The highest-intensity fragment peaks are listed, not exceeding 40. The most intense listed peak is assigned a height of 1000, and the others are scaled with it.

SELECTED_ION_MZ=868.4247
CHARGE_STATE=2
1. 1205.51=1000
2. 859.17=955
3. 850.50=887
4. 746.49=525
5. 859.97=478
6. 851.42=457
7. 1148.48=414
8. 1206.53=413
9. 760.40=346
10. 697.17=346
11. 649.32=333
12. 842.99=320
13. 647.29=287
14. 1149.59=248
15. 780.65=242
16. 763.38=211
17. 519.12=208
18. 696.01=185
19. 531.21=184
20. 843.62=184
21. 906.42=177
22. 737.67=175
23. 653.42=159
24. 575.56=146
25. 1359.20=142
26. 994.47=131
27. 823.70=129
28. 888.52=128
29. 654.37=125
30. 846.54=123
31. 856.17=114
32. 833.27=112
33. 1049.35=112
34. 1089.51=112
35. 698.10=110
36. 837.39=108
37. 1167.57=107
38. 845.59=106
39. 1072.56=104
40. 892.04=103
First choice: MLTNAGPYQIQTEGGR (99%)
Formula: C73H118N22O25S
Calculated monoisotopic mass: 1734.8359 Da
Share of listed intensity explained: 48%
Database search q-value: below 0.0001
Precursor neutral mass: 1734.835 Da
Assignments: 519.12 y5, 531.21 b5, 647.29 y6, 696.01 y13^2, 746.49 y14^2, 760.40 y7, 859.17 precursor-H2O^2, 888.52 y8, 1072.56 b10-NH3, 1089.51 b10, 1148.48 y10, 1149.59 y10+i, 1205.51 y11, 1206.53 y11+i

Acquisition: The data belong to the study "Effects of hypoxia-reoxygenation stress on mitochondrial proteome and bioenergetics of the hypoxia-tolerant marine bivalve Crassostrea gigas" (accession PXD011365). Sample origin: Magallana gigas. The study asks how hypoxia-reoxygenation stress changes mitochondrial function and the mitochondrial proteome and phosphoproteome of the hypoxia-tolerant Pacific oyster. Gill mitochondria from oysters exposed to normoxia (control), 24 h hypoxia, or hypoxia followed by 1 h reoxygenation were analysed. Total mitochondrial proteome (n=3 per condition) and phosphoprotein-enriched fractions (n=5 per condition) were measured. Sample conditions: material: gill mitochondria; extract: phosphoprotein-enriched mitochondrial proteins. Digestion enzyme: trypsin. Expect fragment mass errors of up to 0.5 m/z.